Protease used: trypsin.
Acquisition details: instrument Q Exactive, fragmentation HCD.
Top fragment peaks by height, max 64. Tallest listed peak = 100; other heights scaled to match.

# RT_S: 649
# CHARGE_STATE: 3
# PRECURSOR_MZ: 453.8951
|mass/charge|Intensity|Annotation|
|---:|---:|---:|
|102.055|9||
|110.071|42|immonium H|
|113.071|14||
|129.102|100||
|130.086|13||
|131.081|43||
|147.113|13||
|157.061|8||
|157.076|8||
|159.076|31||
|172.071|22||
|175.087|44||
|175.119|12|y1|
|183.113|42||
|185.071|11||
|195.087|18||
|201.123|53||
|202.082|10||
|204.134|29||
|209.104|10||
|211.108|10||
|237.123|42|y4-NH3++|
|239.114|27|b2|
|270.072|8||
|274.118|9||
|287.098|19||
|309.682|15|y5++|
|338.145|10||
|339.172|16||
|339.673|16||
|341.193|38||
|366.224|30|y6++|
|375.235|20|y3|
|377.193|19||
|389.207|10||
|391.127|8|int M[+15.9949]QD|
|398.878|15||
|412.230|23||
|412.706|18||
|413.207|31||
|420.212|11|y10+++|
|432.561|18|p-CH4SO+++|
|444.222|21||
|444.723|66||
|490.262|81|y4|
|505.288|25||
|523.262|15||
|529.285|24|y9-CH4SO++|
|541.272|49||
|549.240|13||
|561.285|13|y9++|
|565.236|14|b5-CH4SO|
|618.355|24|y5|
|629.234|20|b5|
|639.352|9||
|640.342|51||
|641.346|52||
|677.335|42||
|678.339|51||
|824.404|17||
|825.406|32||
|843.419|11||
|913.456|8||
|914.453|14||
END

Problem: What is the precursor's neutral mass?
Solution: It comes to 1358.663 Da, via (m/z − 1.00728) × 3.

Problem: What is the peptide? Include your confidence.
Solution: THM[+15.9949]QDLKDVTR, probability 0.99